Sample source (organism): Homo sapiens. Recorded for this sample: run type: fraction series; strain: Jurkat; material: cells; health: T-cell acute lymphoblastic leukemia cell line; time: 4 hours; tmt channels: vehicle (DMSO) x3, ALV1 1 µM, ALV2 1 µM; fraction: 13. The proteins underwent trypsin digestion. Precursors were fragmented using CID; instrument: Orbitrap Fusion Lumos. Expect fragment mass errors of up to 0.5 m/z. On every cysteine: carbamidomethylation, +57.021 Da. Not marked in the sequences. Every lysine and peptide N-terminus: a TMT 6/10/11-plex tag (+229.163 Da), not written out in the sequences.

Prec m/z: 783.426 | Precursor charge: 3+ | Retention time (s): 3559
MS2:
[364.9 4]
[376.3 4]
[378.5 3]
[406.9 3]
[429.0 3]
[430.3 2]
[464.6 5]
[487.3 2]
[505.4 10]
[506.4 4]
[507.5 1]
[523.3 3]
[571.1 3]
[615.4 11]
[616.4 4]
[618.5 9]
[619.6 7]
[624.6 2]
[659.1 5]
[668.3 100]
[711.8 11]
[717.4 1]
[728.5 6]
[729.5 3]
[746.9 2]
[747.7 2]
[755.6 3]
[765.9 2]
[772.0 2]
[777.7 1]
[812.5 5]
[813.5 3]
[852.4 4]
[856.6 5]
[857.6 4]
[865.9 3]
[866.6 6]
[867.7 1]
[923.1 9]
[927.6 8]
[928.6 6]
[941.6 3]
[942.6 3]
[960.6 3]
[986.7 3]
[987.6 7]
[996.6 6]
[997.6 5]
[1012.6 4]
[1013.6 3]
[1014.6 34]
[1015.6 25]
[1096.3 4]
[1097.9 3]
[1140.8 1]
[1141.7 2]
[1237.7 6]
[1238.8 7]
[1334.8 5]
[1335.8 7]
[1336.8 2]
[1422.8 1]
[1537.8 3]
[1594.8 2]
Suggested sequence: AEGQLQASPPGAAEGHLEK (confidence 99%)
Chemical formula: C96[13C]8H168N26[15N]2O33
Monoisotopic mass: 2347.2538 Da
Explained intensity: 73%
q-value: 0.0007
Organism: Homo sapiens
Precursor neutral mass: 2347.256 Da
Order not fixed by the main ion series: A1-E2, G3-Q4, G11-A12
Fragment matches: 376.3 -> y1 | 378.5 -> y4 2+ | 406.9 -> y5 2+ | 430.3 -> b2 | 505.4 -> y2 | 506.4 -> y2 iso1 | 571.1 -> y9 2+ | 615.4 -> b4 | 616.4 -> b4 iso1 | 618.5 -> y3 | 668.3 -> y11 2+ | 711.8 -> y12 2+ | 728.5 -> b5 | 729.5 -> b5 iso1 | 755.6 -> y4 | 812.5 -> y5 | 813.5 -> y5 iso1 | 856.6 -> b6 | 865.9 -> b16 2+ | 927.6 -> b7 | 928.6 -> b7 iso1 | 941.6 -> y6 | 996.6 -> b8-H2O | 1012.6 -> y7 | 1013.6 -> y7 iso1 | 1014.6 -> b8 | 1015.6 -> b8 iso1 | 1140.8 -> y9 | 1237.7 -> y10 | 1334.8 -> y11 | 1336.8 -> b12